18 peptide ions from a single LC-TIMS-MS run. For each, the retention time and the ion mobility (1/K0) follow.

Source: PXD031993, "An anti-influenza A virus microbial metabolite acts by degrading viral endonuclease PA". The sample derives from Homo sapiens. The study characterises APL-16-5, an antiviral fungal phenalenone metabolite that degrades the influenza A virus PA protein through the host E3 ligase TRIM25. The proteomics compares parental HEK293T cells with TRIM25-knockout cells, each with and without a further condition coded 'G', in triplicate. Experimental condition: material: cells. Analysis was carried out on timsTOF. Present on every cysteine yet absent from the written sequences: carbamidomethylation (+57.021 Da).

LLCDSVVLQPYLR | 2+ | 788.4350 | 66.1 min | 1.071
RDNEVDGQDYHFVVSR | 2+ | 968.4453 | 28.0 min | 1.124
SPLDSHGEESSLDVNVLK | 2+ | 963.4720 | 45.1 min | 1.153
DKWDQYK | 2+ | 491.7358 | 13.1 min | 0.837
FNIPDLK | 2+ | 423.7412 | 48.9 min | 0.759
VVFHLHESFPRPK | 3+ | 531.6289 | 29.1 min | 0.815
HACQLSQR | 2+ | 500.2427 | 6.6 min | 0.843
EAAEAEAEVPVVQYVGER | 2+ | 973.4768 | 52.0 min | 1.166
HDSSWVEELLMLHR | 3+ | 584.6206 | 71.3 min | 0.884
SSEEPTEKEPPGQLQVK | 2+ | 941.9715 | 17.8 min | 1.129
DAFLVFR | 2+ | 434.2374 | 60.7 min | 0.782
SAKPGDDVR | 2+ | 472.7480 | 6.5 min | 0.832
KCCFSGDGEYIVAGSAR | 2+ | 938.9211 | 29.5 min | 1.135
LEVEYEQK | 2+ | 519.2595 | 18.7 min | 0.855
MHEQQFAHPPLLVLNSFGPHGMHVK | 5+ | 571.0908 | 54.1 min | 0.861
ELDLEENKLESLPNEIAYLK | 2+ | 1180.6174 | 72.4 min | 1.316
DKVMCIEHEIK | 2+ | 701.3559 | 21.0 min | 0.997
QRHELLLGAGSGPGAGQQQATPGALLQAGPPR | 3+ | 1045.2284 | 48.5 min | 1.077